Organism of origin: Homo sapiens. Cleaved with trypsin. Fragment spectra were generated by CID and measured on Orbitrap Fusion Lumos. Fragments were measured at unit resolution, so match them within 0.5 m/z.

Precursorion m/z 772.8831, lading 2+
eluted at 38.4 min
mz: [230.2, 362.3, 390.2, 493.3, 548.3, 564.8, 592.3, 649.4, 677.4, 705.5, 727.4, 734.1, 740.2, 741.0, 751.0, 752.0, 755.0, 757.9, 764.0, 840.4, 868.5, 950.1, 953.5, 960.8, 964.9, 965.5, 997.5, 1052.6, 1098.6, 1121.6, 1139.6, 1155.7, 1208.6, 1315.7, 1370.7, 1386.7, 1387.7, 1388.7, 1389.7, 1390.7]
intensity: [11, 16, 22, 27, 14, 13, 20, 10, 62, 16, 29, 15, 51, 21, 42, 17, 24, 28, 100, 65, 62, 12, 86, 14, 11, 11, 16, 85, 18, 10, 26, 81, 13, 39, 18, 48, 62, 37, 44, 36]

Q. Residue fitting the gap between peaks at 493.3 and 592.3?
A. The two peaks differ by 99.0; this matches valine (V), residue mass 99.1.

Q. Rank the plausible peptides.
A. [TMT6plex]-C[Carbamidomethyl]GTEYLVSSSGR (99%)

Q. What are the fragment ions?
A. precursor-18^2 = 764.0, b6 = 953.5, b7 = 1052.6, y11 = 1155.7, b5 = 840.4, y8 = 868.5, b4 = 677.4, y5 = 493.3, b8 = 1139.6, b1 = 390.2, y6 = 592.3, y10 = 1098.6, b11 = 1370.7, y7 = 705.5, y9 = 997.5, a1 = 362.3, b3 = 548.3, b9-18 = 1208.6, b8-18 = 1121.6, a4 = 649.4

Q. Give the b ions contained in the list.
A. b1, b3, b4, b5, b6, b7, b8 and b11.

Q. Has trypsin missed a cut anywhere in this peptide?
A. No missed cleavages.